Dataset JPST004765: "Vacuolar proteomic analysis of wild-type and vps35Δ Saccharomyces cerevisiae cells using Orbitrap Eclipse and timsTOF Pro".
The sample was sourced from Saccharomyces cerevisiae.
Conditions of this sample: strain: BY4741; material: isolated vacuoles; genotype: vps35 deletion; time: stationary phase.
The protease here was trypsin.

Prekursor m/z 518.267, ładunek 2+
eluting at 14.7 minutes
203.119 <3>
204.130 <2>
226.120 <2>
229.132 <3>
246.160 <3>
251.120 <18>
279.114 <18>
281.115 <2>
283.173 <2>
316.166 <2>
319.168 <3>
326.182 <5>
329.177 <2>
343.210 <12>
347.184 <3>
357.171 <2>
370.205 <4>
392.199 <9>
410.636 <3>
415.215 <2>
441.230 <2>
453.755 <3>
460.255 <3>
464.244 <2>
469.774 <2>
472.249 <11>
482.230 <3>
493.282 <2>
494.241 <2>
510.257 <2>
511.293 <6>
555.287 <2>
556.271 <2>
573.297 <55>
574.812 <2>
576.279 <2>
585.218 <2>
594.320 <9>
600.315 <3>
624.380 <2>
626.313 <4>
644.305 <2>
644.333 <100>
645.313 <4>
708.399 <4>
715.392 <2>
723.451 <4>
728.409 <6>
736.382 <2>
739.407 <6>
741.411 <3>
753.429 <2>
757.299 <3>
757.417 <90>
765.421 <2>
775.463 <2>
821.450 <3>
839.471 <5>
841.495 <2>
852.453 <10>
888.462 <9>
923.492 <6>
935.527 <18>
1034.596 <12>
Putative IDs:
#1 FMLATEPAR (near certain)
Molecular formula: C46H74N12O13S; Monoisotopic mass: 1034.5219 Da; Matched intensity: 67%; Bond coverage: 6 of 8; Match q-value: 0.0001; Protein match: Chromatin structure-remodeling complex subunit RSC7 (NPL6, P32832); Order taken from the database: P7-R9
Assigned peaks: 229.132 y2-NH3, 251.120 a2, 279.114 b2, 316.166 MLA internal, 326.182 y3-NH3, 343.210 y3, 370.205 y7-H2O++, 392.199 b3, 415.215 LATE internal, 472.249 y4, 555.287 y5-H2O, 556.271 y5-NH3, 573.297 y5, 644.333 y6, 739.407 y7-H2O, 757.417 y7, 888.462 y8